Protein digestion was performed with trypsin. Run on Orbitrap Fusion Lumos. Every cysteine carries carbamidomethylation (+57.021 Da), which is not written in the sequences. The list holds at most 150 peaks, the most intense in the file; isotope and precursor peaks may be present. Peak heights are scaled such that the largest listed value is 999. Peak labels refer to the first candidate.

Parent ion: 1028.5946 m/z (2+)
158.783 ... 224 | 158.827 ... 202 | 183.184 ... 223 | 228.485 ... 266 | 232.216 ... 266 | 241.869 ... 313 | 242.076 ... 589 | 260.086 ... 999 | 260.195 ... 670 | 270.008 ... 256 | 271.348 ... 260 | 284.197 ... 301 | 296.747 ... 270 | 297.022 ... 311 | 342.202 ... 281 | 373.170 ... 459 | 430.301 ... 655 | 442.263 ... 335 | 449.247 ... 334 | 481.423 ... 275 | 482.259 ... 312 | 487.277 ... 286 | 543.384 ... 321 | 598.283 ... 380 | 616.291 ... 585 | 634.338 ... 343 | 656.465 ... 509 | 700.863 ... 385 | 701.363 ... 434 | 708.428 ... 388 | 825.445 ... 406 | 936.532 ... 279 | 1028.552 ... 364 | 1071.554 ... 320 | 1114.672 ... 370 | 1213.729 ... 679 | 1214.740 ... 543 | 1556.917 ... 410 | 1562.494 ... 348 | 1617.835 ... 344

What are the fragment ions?
260.195 = y2 +LK, 430.301 = y4 +GL, 543.384 = y5 +L, 656.465 = y6 +L, 1114.672 = y10, 1213.729 = y11 +V, 260.086 = b3 +GSD, 373.170 = b4 +L, 616.291 = b6 +KD, 1071.554 = b10, 700.863 = b13++ +TLD, 242.076 = b3-H2O, 598.283 = b6-H2O, 825.445 = b8-H2O, 634.338 = b12-H2O++, 284.197 = int. LLG, 342.202 = int. LDL, 442.263 = int. DKVV, 701.363 = b13++ isotope, 1214.740 = y11 isotope

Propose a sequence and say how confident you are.
GSDLKDKVVETLDLLGLLK
How sure: 99%
Runners-up: none

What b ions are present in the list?
b3, b4, b6, b10 and b13.

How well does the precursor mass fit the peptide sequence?
We calculate m/z 1028.5986, so the error is -3.9 ppm.

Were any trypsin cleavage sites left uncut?
2 found, after K5 and K7.